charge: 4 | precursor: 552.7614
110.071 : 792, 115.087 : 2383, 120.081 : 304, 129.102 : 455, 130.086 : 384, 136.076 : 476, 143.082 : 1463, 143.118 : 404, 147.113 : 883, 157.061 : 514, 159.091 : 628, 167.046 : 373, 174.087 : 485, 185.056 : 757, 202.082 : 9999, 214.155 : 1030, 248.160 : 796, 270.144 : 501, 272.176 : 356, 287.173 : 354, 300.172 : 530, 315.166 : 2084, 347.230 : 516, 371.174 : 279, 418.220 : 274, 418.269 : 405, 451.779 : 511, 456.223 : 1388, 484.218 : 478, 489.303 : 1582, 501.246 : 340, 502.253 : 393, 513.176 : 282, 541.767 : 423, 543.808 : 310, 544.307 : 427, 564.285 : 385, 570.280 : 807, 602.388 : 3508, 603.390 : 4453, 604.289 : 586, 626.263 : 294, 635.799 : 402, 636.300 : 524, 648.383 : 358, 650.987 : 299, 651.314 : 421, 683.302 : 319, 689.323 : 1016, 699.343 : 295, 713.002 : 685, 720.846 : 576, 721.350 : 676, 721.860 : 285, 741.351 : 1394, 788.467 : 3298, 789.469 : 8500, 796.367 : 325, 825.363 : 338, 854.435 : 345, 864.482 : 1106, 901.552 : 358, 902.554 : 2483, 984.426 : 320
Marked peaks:
| m/z | ion |
|---|---|
| 147.11 | y1 |
| 604.29 | y6 |
| 741.35 | y7 |
| 371.17 | y7²⁺ |
| 854.44 | y8 |
| 541.77 | y10²⁺ |
| 570.28 | y11²⁺ |
| 635.80 | y12²⁺ |
| 720.85 | y14²⁺ |
| 564.29 | y16³⁺ |
| 650.99 | y18³⁺ |
| 689.32 | y19³⁺ |
| 713.00 | y20³⁺ |
| 143.08 | b2 |
| 825.36 | b8 |
| 129.10 | y1-H2O |
| 130.09 | y1-NH3 |
| 115.09 | a2 |
| 110.07 | imm. H |
| 636.30 | y12²⁺ isotope |
| 721.35 | y14²⁺ isotope |
Putative IDs:
1. AADMEHLGIMGPMIHADVGDK: 99%
Matched intensity: 22%
Cleavages seen: 13 of 20
Residues whose order the peaks leave open: M4-E5, H6-L7, P12-M13, A16-D20
Likely co-fragmented peptide: SNIWLAAVTK, charge 2, m/z 551.82; its peaks: b2 202.08, y2 248.16, b3 315.17, y3 347.23, y4 418.27, y5 489.30, b4 501.25, y6 602.39, y7 788.47, y8 901.55

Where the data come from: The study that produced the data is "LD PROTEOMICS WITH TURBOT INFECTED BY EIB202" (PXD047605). The sample originates from Scophthalmus maximus. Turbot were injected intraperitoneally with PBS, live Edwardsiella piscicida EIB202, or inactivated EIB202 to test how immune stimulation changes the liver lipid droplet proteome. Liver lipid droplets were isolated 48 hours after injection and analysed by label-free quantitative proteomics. Conditions of this sample: material: liver lipid droplets; time: 48 hours post-injection; treatment: PBS injection (control). The proteins were cleaved with trypsin. Acquisition details: instrument Q Exactive HF, fragmentation HCD.